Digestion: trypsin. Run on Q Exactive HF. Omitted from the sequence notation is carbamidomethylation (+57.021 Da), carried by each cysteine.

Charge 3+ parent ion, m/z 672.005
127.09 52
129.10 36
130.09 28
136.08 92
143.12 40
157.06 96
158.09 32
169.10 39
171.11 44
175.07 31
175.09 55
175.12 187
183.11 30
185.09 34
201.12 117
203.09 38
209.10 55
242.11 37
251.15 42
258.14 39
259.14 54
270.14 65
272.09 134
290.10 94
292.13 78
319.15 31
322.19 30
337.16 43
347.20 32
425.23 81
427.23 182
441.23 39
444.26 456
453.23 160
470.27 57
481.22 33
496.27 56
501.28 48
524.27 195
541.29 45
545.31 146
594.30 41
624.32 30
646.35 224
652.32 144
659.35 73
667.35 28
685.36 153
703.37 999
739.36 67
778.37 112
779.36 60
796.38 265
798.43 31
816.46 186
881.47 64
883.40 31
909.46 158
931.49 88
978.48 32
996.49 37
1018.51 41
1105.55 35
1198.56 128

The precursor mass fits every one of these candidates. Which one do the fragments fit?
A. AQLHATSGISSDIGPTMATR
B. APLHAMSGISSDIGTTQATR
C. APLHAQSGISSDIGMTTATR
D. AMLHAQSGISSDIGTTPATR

Answer: D (AMLHAQSGISSDIGTTPATR).

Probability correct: 99%
Assignments: 143.12: int. GI-CO, 157.06: int. SS-H2O, 158.09: y1-NH3, 169.10: int. PA, 171.11: int. GI, 175.07: int. SS, 175.09: a2, 175.12: y1, 183.11: int. IS-H2O, 201.12: int. IS, 203.09: b2, 209.10: int. HA, 251.15: int. LH, 258.14: int. SGI, 259.14: y2-NH3, 270.14: int. TPA, 272.09: int. SSD-H2O, 290.10: int. SSD, 322.19: int. LHA, 337.16: int. HAQ, 347.20: y3, 425.23: a4, 427.23: y4-NH3, 444.26: y4, 453.23: b4, 496.27: a5, 524.27: b5, 545.31: y5, 646.35: y6, 652.32: b6, 685.36: y7-H2O, 703.37: y7, 739.36: b7, 778.37: b8-H2O, 796.38: b8, 816.46: y8, 881.47: a9, 909.46: b9, 931.49: y9, 978.48: b10-H2O, 996.49: b10, 1018.51: y10, 1105.55: y11, 1198.56: b12